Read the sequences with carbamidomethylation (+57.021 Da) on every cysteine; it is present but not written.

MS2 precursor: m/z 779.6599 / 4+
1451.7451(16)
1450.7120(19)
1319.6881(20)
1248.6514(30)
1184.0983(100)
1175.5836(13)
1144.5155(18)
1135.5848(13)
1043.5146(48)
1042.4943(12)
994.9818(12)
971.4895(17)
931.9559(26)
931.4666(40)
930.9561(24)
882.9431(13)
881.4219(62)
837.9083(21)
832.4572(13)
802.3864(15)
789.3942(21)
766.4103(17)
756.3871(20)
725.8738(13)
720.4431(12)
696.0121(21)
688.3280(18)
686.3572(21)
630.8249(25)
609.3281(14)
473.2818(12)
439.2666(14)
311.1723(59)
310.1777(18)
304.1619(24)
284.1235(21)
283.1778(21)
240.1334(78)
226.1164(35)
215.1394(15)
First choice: AAPAPAAAKPALPQVSAQ[Deamidated]VDFAALGDRPEER
Probability: 95%
Mods: deamidation on Q18 | Molecular formula: C137H219N39O44 | Calculated monoisotopic mass: 3114.6098 Da | Precursor mass error: +0.2 ppm | Share of listed intensity explained: 63% | Bonds covered: 15 of 30 | Residues the ladder does not order: A1-P3, P5-K9, A11-L12, Q18-V19, F21-A23, L24-D26, R27-E29, E30-R31
Ions assigned:
y22++	1184.0983
b3	240.1334
y16++	881.4219
b4	311.1723
y19++	1043.5146
int. PQ	226.1164
y11++	630.8249
y17++	930.9561
y2	304.1619
y19+++	696.0121
y15++	837.9083
y5	686.3572
a4	283.1778
y12++	688.3280
y8	971.4895
y14++	802.3864
int. PAAAK	439.2666
y22-NH3++	1175.5836
y21++	1135.5848
y18++	994.9818

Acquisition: Sample from Cupriavidus metallidurans CH34. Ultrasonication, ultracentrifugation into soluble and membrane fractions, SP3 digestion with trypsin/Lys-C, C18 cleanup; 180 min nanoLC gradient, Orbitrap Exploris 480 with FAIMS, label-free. Recorded for this sample: medium: Tris-buffered mineral salt medium with sodium gluconate. Digestion: trypsin. Acquisition: HCD on Orbitrap Exploris 480.